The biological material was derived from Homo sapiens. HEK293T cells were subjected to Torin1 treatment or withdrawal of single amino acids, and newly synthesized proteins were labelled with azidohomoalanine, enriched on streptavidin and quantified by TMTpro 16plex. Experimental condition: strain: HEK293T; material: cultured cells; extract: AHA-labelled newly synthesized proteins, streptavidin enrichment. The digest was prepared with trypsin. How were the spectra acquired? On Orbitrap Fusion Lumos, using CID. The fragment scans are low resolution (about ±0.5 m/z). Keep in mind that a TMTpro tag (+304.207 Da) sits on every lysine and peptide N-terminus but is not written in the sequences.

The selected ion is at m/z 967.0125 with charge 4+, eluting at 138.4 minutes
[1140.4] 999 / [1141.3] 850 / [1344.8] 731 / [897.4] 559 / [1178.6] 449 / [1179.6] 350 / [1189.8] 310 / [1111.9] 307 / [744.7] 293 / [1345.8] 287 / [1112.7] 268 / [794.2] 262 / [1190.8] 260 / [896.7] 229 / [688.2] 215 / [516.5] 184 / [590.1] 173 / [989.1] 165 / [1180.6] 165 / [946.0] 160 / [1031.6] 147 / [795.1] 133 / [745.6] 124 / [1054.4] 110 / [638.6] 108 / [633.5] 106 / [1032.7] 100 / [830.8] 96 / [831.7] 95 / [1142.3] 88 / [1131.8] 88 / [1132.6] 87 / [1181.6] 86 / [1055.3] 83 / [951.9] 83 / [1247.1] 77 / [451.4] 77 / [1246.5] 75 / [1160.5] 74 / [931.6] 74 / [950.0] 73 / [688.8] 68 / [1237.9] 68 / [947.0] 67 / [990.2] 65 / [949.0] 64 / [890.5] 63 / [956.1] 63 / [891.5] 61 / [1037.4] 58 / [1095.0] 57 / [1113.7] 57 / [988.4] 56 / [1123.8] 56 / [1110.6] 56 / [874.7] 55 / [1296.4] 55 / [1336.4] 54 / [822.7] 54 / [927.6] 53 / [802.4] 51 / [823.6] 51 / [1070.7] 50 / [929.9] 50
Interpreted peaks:
1054.4  y20²⁺
1111.9  y21²⁺
1140.4  y22²⁺
1189.8  y23²⁺
1246.5  y24²⁺
896.7  y26³⁺
633.5  b3
1031.6  b7
516.5  b7²⁺
1178.6  b8
1032.7  b7+i
1179.6  b8+i
Peptide: QLSPTEAFPVLVGDMDNSGSLNAQVIHQLGPGLR (prob. 90%)
Molecular formula: C163[13C]7H275N45[15N]2O53S; Calculated monoisotopic mass: 3864.0165 Da; Error: +1.1 ppm; Matched intensity: 32%; Bonds covered: 8 of 33; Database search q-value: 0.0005; Source protein: Mitochondrial import receptor subunit TOM40 homolog (TOMM40, O96008); Residues: 140-173; Organism: Homo sapiens; Order not fixed by the main ion series: Q1-S3, P4-A7, P9-V10, M15-R34